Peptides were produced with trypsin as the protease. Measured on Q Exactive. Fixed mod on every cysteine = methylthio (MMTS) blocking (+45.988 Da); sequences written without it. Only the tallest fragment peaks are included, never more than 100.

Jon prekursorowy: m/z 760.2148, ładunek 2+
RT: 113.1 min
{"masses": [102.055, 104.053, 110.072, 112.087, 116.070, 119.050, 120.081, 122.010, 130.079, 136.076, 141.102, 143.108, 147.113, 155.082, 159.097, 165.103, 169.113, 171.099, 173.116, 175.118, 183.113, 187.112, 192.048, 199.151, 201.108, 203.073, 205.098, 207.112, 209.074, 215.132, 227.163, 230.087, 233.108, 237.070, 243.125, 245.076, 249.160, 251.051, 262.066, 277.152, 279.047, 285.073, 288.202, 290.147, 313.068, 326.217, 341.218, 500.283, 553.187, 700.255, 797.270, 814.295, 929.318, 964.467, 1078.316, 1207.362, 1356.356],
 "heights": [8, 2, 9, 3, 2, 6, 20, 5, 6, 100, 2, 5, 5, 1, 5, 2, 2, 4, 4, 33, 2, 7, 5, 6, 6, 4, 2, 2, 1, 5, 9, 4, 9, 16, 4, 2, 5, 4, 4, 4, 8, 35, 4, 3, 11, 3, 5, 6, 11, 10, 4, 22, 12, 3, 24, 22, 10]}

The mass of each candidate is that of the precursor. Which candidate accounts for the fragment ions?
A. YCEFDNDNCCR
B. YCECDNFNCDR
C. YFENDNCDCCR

B. Count of matched b and y ions: 5 for A, 10 for B and 2 for C.

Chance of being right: 99%
Peak assignments:
| m/z | ion |
|---|---|
| 102.055 | immonium E |
| 112.087 | immonium R-NH3 |
| 120.081 | immonium F |
| 136.076 | immonium Y |
| 175.118 | y1 |
| 251.051 | int CE-CO |
| 279.047 | int CE |
| 285.073 | a2 |
| 290.147 | y2 |
| 313.068 | b2 |
| 553.187 | y4 |
| 700.255 | y5 |
| 797.270 | y6-NH3 |
| 814.295 | y6 |
| 929.318 | y7 |
| 1078.316 | y8 |
| 1207.362 | y9 |
| 1356.356 | y10 |